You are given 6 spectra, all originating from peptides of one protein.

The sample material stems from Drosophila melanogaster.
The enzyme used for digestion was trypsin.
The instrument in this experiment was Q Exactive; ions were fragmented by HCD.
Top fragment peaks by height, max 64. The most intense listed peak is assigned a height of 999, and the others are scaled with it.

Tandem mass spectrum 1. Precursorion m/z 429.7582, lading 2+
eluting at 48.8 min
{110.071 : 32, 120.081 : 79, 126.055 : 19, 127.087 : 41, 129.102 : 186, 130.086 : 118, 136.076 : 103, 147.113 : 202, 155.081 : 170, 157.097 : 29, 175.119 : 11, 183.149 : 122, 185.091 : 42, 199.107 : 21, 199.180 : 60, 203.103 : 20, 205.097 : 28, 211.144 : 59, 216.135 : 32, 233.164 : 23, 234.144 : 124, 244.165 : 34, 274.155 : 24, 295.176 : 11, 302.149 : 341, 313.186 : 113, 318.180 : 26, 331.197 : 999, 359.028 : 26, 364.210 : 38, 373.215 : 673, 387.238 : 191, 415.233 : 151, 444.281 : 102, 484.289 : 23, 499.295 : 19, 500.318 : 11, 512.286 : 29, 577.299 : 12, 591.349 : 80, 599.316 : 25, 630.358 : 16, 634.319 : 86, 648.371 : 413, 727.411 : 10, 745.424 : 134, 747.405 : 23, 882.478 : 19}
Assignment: LPGFIPSK (confident)
Fragment annotation: 120.081 is immonium F | 127.087 is PG-CO internal | 129.102 is y1-H2O | 130.086 is y1-NH3 | 147.113 is y1 | 155.081 is PG internal | 157.097 is PS-CO internal | 183.149 is a2 | 185.091 is PS internal | 205.097 is GF internal | 211.144 is b2 | 216.135 is y2-H2O | 234.144 is y2 | 302.149 is PGF internal | 313.186 is y3-H2O | 318.180 is GFI internal | 331.197 is y3 | 364.210 is y7-H2O^2+ | 373.215 is y7^2+ | 387.238 is a4 | 415.233 is b4 | 444.281 is y4 | 512.286 is PGFIP internal | 591.349 is y5 | 599.316 is PGFIPS internal | 630.358 is y6-H2O | 648.371 is y6 | 727.411 is y7-H2O | 745.424 is y7

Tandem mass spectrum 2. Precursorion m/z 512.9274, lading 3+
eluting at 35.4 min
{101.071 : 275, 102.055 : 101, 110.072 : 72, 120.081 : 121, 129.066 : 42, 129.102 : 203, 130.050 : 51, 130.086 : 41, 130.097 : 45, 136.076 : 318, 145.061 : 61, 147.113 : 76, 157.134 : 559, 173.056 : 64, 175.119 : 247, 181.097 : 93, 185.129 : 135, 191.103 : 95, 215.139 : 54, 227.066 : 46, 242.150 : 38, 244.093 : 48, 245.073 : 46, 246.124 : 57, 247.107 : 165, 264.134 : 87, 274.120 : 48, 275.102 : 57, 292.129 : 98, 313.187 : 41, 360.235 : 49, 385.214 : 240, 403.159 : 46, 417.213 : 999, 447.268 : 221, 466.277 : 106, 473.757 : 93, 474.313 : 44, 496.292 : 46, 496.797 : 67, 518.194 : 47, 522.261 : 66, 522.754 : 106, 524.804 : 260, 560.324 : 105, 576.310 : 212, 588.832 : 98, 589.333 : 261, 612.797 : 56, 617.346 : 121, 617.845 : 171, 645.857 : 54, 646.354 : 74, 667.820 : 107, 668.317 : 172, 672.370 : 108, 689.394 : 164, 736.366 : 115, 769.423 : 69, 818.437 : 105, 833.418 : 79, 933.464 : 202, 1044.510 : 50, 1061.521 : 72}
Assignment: AIQYQDELESGKR (confident)
Fragment annotation: 101.071 is immonium Q | 102.055 is immonium E | 136.076 is immonium Y | 157.134 is a2 | 175.119 is y1 | 185.129 is b2 | 313.187 is b3 | 360.235 is y3 | 447.268 is y4 | 522.261 is y9-H2O^2+ | 522.754 is y9-NH3^2+ | 576.310 is y5 | 612.797 is y10^2+ | 667.820 is y11-H2O^2+ | 668.317 is y11-NH3^2+ | 672.370 is y6-NH3 | 689.394 is y6 | 818.437 is y7 | 933.464 is y8 | 1061.521 is y9

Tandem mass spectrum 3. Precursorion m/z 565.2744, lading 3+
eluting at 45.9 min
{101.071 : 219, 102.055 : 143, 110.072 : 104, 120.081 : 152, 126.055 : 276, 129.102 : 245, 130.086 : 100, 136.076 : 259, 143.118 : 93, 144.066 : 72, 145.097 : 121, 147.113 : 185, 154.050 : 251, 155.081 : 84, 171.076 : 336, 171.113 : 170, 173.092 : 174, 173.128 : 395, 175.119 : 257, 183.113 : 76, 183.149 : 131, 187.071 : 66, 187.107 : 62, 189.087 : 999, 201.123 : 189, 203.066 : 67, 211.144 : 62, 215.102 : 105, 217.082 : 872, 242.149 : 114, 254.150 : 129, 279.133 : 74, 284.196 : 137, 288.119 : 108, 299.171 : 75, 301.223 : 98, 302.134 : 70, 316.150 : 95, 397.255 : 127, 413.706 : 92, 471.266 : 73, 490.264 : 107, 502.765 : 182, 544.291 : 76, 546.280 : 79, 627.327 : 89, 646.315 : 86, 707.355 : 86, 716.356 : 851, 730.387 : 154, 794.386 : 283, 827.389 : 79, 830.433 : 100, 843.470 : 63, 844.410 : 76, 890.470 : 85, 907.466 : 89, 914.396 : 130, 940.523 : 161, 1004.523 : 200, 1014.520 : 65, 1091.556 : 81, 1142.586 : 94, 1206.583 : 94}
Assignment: SEATVDSPLSYM(+15.99)HIK (confident)
Fragment annotation: 102.055 is immonium E | 110.072 is immonium H | 129.102 is y1-H2O | 130.086 is y1-NH3 | 136.076 is immonium Y | 147.113 is y1 | 189.087 is a2 | 217.082 is b2 | 288.119 is b3 | 302.134 is EAT internal | 316.150 is TVD internal | 397.255 is y3 | 502.765 is y8^2+ | 544.291 is y4 | 546.280 is y9^2+ | 707.355 is y5 | 730.387 is y6-CH4SO | 794.386 is y6 | 843.470 is y7-CH4SO | 907.466 is y7 | 940.523 is y8-CH4SO | 1004.523 is y8 | 1091.556 is y9 | 1142.586 is y10-CH4SO | 1206.583 is y10

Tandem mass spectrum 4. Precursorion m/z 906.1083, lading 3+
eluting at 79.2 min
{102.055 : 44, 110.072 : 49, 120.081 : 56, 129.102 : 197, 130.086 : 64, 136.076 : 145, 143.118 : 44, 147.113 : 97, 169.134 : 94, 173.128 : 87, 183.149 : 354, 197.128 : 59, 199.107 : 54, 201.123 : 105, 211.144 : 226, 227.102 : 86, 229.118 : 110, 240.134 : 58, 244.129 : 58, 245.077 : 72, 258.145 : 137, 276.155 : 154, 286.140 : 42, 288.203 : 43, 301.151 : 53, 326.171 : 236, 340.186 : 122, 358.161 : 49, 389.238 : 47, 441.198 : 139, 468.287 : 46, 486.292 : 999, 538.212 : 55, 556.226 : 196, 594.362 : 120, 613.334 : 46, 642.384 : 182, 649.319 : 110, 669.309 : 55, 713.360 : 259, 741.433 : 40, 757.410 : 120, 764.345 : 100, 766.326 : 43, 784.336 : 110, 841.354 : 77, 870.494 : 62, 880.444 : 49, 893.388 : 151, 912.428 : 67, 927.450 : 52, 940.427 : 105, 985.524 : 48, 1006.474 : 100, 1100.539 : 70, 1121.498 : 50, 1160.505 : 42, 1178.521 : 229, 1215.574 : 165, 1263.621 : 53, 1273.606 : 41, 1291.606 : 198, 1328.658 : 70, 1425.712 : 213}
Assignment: KDEYLDEIDGIPLDDDLDGVPLEK (confident)
Fragment annotation: 102.055 is immonium E | 129.102 is y1-H2O | 130.086 is y1-NH3 | 136.076 is immonium Y | 147.113 is y1 | 169.134 is VP-CO internal | 183.149 is IP-CO internal | 197.128 is VP internal | 201.123 is LD-CO internal | 211.144 is IP internal | 227.102 is b2-NH3 | 229.118 is LD internal | 244.129 is b2 | 245.077 is DE internal | 258.145 is y2-H2O | 276.155 is y2 | 286.140 is IDG internal | 326.171 is PLD internal | 340.186 is PLE internal | 358.161 is LDE internal | 389.238 is y3 | 441.198 is PLDD internal | 468.287 is y4-H2O | 486.292 is y4 | 556.226 is PLDDD internal | 642.384 is y6 | 649.319 is b5 | 669.309 is PLDDDL internal | 713.360 is y13^2+ | 757.410 is y7 | 764.345 is b6 | 870.494 is y8 | 893.388 is b7 | 985.524 is y9 | 1006.474 is b8 | 1100.539 is y10 | 1121.498 is b9 | 1160.505 is b10-H2O | 1178.521 is b10 | 1215.574 is y11 | 1273.606 is b11-H2O | 1291.606 is b11 | 1328.658 is y12 | 1425.712 is y13

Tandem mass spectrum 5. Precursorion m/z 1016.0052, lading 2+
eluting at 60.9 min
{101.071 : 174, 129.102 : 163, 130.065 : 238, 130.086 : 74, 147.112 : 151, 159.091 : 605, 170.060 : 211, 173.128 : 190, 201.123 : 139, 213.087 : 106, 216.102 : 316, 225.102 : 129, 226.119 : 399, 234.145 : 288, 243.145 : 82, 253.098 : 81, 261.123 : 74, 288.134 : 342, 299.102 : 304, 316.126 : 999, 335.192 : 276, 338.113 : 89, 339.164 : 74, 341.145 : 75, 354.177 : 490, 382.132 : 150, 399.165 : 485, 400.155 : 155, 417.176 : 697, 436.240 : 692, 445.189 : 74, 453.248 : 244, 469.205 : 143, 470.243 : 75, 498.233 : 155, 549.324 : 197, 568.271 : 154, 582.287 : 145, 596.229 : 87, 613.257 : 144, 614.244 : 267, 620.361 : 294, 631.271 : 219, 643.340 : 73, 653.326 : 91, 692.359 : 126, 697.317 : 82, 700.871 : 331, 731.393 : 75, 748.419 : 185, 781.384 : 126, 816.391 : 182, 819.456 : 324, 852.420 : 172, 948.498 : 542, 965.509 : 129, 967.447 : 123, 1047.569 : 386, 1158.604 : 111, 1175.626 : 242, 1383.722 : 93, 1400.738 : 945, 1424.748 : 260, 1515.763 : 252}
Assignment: WETVDPQQVEAQAITTSK (confident)
Fragment annotation: 101.071 is immonium Q | 129.102 is y1-H2O | 130.086 is y1-NH3 | 147.112 is y1 | 159.091 is immonium W | 173.128 is TV-CO internal | 201.123 is TV internal | 213.087 is DP internal | 226.119 is PQ internal | 234.145 is y2 | 288.134 is a2 | 316.126 is b2 | 335.192 is y3 | 341.145 is DPQ internal | 354.177 is PQQ internal | 399.165 is b3-H2O | 417.176 is b3 | 436.240 is y4 | 445.189 is ETVD internal | 453.248 is PQQV internal | 469.205 is DPQQ internal | 498.233 is b4-H2O | 549.324 is y5 | 582.287 is PQQVE internal | 613.257 is b5-H2O | 620.361 is y6 | 631.271 is b5 | 643.340 is y12-H2O^2+ | 653.326 is PQQVEA internal | 692.359 is y13-NH3^2+ | 700.871 is y13^2+ | 731.393 is y7-NH3 | 748.419 is y7 | 819.456 is y8 | 948.498 is y9 | 1047.569 is y10 | 1158.604 is y11-NH3 | 1175.626 is y11 | 1383.722 is y13-NH3 | 1400.738 is y13 | 1515.763 is y14

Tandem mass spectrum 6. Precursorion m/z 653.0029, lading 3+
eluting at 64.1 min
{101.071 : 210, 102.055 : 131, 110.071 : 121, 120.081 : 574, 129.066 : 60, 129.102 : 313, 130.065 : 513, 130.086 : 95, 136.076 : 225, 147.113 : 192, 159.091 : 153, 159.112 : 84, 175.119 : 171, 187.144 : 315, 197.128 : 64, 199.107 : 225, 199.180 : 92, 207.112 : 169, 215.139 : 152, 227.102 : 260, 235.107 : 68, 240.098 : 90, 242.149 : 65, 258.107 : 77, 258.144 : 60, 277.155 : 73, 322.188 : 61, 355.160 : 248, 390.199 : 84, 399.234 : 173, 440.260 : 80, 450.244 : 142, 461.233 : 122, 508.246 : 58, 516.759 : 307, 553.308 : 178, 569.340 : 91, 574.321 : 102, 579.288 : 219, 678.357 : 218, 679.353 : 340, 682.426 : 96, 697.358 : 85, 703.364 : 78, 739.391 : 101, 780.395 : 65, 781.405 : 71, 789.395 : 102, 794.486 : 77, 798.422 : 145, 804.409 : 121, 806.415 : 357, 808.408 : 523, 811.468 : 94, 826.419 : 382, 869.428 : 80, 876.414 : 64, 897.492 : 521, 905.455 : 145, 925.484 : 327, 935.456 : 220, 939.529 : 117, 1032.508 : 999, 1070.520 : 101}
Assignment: RLEPGWSVPEQVEQFR (confident)
Fragment annotation: 101.071 is immonium Q | 102.055 is immonium E | 120.081 is immonium F | 159.091 is immonium W | 175.119 is y1 | 197.128 is VP internal | 199.107 is EP-CO internal | 227.102 is EP internal | 240.098 is EQ-H2O internal | 258.107 is EQ internal | 277.155 is b5^2+ | 322.188 is y2 | 355.160 is PEQ internal | 399.234 is b3 | 450.244 is y3 | 508.246 is y8-NH3^2+ | 516.759 is y8^2+ | 553.308 is b5 | 579.288 is y4 | 678.357 is y5 | 739.391 is b6 | 789.395 is y6-NH3 | 798.422 is a7 | 806.415 is y6 | 808.408 is b7-H2O | 826.419 is b7 | 897.492 is a8 | 925.484 is b8 | 935.456 is y7 | 1032.508 is y8

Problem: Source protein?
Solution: LD23810p (CG9346, Q7K0X5).

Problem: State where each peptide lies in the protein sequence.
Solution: KDEYLDEIDGIPLDDDLDGVPLEK (696-719), LPGFIPSK (727-734), WETVDPQQVEAQAITTSK (735-752), AIQYQDELESGKR (794-806), RLEPGWSVPEQVEQFR (807-822), SEATVDSPLSYMHIK (832-846).

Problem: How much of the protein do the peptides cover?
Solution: Residues covered: 94; residues in the protein: 958; coverage: 10%.